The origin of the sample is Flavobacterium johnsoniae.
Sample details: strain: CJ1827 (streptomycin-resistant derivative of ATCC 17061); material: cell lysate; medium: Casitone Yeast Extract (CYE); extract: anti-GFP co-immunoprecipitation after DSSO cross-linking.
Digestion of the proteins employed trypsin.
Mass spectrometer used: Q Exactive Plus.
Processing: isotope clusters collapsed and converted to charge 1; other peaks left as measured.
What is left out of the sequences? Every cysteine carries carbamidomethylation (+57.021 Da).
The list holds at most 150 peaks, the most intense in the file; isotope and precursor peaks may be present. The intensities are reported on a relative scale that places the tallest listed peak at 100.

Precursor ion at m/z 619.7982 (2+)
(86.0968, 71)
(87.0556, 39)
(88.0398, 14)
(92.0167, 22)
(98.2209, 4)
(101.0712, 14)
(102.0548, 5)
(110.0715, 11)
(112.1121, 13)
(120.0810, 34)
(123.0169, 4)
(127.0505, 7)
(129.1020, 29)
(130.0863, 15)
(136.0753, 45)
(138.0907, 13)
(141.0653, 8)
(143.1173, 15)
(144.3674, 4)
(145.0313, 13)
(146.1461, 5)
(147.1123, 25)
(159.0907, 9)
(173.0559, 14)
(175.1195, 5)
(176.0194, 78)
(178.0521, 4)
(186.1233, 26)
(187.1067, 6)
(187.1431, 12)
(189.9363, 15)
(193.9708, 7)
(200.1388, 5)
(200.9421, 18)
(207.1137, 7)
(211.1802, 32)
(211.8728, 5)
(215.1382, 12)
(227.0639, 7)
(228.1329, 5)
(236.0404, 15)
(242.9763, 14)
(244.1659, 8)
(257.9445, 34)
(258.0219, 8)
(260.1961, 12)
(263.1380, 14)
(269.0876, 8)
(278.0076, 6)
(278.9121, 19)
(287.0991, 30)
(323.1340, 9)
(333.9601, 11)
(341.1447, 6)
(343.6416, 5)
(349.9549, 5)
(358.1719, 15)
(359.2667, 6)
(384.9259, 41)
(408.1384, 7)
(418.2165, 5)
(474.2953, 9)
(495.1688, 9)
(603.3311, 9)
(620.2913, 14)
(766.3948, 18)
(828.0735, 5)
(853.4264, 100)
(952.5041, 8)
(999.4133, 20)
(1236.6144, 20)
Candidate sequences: {"GDNVSYEDVLK": "99%"}
Modifications: none | Formula: C53H83N13O21 | Calculated monoisotopic mass: 1237.5826 Da | Intensity explained: 41% | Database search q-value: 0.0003 | Source protein: Cytidylate kinase (cmk, A5FG91) | Taxon: Flavobacterium johnsoniae | Measured neutral mass: 1237.582 Da | Residues the ladder does not order: G1-D2
Peak assignments:
ion	m/z
L/I immonium	86.0968
N immonium	87.0556
D immonium	88.0398
E immonium	102.0548
y1-H2O	129.1020
y1-NH3	130.0863
Y immonium	136.0753
y1	147.1123
b2	173.0559
y2	260.1961
b3-H2O	269.0876
b3	287.0991
y3	359.2667
int. YED	408.1384
y7-H2O++	418.2165
y4	474.2953
int. SYED	495.1688
y5	603.3311
y6	766.3948
y7	853.4264
y8	952.5041